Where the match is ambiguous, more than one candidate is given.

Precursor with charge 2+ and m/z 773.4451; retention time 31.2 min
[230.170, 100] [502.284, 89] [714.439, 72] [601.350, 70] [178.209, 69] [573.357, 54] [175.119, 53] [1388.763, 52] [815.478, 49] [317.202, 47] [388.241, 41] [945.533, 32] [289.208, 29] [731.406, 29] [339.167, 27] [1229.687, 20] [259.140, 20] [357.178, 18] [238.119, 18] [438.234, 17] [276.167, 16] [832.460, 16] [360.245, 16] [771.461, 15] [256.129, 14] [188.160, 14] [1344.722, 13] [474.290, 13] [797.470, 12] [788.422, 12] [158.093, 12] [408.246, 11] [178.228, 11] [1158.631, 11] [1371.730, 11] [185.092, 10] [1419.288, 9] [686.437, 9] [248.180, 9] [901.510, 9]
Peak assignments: 175.119 is y1, 276.167 is y2, 731.406 is y7, 832.460 is y8, 945.533 is y9, 1158.631 is y11, 1229.687 is y12, 317.202 is b1, 388.241 is b2, 502.284 is b3, 601.350 is b4, 714.439 is b5, 815.478 is b6, 158.093 is y1-NH3, 259.140 is y2-NH3, 797.470 is b6-H2O, 289.208 is a1, 360.245 is a2, 474.290 is a3, 573.357 is a4, 686.437 is a5, 185.092 is internal PS, 238.119 is internal PSA-H2O, 256.129 is internal PSA, 357.178 is internal TPSA, 230.170 is intact tag
Candidate: (+229.16)-SANVLTPSATVTR [0.99]
Modifications: a TMT 6/10/11-plex tag on the N-terminus | Molecular formula: C63[13C]4H117N18[15N]O22 | Calculated monoisotopic mass: 1544.8725 Da | Error: +2.0 ppm | Backbone bonds with an ion: 8 of 12 | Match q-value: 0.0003 | From protein: Titin (Ttn, A2ASS6) | Position in protein: 20136-20148 | Taxon: Mus musculus | Precursor neutral mass: 1544.876 Da | Peptide ends: one end was not made by the enzyme | Order taken from the database: P7-V11

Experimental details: The biological material was derived from Mus musculus. Recorded for this sample: run type: fraction series; material: soleus muscle. For digestion, trypsin was used. These are HCD spectra acquired on LTQ Orbitrap Elite.